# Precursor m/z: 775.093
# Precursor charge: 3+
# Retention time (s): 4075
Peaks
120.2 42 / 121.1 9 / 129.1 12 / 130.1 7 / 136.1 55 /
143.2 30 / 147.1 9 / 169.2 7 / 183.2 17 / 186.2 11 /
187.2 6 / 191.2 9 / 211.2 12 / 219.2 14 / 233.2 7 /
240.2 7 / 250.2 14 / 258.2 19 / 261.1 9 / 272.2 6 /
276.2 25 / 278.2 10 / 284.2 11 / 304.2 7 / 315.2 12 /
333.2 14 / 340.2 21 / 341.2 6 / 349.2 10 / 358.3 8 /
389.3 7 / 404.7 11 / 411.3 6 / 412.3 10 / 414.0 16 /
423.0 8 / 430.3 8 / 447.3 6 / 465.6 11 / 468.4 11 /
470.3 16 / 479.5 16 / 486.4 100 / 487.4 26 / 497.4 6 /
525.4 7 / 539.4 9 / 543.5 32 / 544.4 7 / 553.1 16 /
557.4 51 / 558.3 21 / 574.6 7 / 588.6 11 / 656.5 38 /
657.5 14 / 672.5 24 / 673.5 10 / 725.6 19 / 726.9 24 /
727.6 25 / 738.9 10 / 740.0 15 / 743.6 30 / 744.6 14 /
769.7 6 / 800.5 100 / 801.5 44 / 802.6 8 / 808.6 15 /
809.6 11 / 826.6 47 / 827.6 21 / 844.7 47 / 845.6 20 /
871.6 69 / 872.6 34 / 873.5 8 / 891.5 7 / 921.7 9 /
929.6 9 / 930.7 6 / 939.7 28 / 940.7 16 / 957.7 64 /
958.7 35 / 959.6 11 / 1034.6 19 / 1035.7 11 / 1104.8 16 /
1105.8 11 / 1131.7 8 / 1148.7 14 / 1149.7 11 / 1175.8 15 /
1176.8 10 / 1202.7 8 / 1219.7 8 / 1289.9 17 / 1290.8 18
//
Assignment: SSLK[Methyl]LLSTLFANYAGADAPIEK
Probability: 70%
Assignments:
y2: 276.2
y3: 389.3
y4: 486.4
y5: 557.4
y6: 672.5
y8: 800.5
y9: 871.6
y10: 1034.6
y11: 1148.7
y12: 1219.7
b4: 430.3
b5: 543.5
b6: 656.5
b8: 844.7
b8^2: 423.0
b9: 957.7
b9^2: 479.5
b10: 1104.8
b10^2: 553.1
b11: 1175.8
b11^2: 588.6
b12: 1289.9
y4-H2O: 468.4
y5-H2O: 539.4
y12-NH3: 1202.7
b5-H2O: 525.4
b9-H2O: 939.7
y1 or a2: 147.1
b7-H2O or y7-H2O: 725.6
b7 or y7: 743.6
b16^2 or b8-H2O: 826.6
Imm-F: 120.2
Imm-Y: 136.1
y4 isotope: 487.4
b5 isotope: 544.4
y5 isotope: 558.3
b6 isotope: 657.5
y6 isotope: 673.5
y8 isotope: 801.5
b8 isotope: 845.6
y9 isotope: 872.6
b9-H2O isotope: 940.7
b9 isotope: 958.7
y10 isotope: 1035.7
b10 isotope: 1105.8
y11 isotope: 1149.7
b11 isotope: 1176.8

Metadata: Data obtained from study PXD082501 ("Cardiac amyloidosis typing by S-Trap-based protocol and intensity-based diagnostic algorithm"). The specimen is from Homo sapiens. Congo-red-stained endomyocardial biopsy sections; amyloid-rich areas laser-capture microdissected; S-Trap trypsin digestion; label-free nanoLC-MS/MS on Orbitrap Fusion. Sample details: material: endomyocardial biopsy, amyloid-rich microdissected area; clinical group: cardiac amyloidosis; extract: S-Trap tryptic digest. Protease used: trypsin. The spectra come from Orbitrap Fusion, and fragmentation was by HCD. Fragment masses are of low resolution, good to about 0.5 m/z.